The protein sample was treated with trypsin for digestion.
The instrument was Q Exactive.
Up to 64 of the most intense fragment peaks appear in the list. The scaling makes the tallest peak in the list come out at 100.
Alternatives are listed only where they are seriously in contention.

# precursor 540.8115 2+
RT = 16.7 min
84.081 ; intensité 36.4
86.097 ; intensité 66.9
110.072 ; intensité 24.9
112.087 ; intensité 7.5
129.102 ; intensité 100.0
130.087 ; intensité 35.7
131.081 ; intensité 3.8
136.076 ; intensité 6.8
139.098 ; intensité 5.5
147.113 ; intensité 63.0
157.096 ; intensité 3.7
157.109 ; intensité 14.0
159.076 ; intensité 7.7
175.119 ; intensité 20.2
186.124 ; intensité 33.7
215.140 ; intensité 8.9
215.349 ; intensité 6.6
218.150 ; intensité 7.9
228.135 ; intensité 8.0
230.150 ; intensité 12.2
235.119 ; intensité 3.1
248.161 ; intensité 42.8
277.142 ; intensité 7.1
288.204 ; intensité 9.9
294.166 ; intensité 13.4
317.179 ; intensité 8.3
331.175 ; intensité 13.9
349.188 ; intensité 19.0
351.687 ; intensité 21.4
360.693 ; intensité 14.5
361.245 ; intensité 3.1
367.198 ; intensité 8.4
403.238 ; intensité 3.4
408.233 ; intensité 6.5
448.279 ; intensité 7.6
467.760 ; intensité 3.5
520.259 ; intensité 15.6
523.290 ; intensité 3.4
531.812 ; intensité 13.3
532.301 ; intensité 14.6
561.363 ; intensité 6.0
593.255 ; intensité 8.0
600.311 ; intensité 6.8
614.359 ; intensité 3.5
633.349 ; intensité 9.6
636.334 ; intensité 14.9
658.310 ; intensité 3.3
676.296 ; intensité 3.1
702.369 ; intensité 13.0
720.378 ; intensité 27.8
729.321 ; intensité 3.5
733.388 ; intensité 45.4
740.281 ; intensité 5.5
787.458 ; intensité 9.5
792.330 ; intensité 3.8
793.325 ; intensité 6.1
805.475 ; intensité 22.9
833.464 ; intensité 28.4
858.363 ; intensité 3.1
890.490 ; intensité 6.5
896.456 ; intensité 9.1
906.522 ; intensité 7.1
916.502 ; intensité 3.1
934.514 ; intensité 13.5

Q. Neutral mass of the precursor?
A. (m/z − 1.00728) × 2 = 1079.608 Da.

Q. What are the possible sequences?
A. RHPELSLTK - near certain

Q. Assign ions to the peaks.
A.
129.102,y1-H2O
86.097,L/I immonium
147.113,y1
248.161,y2
84.081,K-NH3 immonium
130.087,y1-NH3
833.464,b7
720.378,b6
110.072,H immonium
351.687,b6-H2O^2
520.259,b4
532.301,p-NH3^2
360.693,b6^2
934.514,b8
294.166,b2
531.812,p-H2O^2
702.369,b6-H2O
230.150,y2-H2O
633.349,b5
787.458,y7
215.140,LT internal
317.179,b5^2
448.279,y4
112.087,R-NH3 immonium
906.522,a8
277.142,b2-NH3
408.233,b7-H2O^2
561.363,y5
467.760,b8^2
916.502,b8-H2O
361.245,y3
235.119,HP internal

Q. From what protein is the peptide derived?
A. Transcriptional accessory protein (FRAAL0492, Q0RTD4), residues 415 to 423.

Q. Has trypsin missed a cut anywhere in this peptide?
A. After R1; 1 in total.

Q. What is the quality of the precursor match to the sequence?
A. With a calculated m/z of 540.8116, the error comes to -0.3 ppm.

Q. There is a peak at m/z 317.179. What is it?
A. At m/z 317.179: b5^2, corresponding to the first 5 residues (RHPEL), charge 2+.